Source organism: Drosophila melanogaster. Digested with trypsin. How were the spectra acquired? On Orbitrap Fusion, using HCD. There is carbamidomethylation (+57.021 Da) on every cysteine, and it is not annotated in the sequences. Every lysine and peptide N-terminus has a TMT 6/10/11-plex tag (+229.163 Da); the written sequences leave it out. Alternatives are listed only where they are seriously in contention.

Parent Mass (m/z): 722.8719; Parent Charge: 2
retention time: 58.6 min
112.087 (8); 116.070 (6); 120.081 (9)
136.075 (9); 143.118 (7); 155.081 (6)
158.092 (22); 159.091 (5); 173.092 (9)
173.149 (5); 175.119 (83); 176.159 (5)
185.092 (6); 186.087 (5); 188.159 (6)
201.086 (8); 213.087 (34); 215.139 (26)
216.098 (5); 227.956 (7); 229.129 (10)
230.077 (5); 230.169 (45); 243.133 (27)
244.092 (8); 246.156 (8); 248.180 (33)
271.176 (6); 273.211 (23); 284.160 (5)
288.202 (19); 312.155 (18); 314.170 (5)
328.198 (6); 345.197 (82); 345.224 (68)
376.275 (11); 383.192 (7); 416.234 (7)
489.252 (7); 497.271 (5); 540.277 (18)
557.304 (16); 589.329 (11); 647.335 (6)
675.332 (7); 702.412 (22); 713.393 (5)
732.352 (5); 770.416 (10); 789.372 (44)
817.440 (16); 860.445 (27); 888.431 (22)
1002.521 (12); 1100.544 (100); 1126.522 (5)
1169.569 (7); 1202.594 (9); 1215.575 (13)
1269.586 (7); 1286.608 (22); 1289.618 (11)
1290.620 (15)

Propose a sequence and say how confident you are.
N(+0.98)GSWGGVPDVAR (99%)

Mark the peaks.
[(1100.54, "y11"), (175.12, "y1"), (345.20, "b1"), (345.22, "y3"), (230.17, "whole tag"), (789.37, "b6"), (213.09, "int PD"), (158.09, "y1-17"), (540.28, "y5-17"), (312.16, "int VPD"), (557.30, "y5"), (770.42, "y8"), (229.13, "y2-17"), (246.16, "y2"), (112.09, "Imm-R-17"), (383.19, "int PDVA"), (489.25, "b3"), (675.33, "b4"), (328.20, "y3-17"), (647.34, "a4"), (185.09, "int PD-28"), (713.39, "y7"), (159.09, "Imm-W"), (732.35, "b5")]

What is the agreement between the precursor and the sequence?
m/z calculated: 722.8727. Resulting error: -1.2 ppm.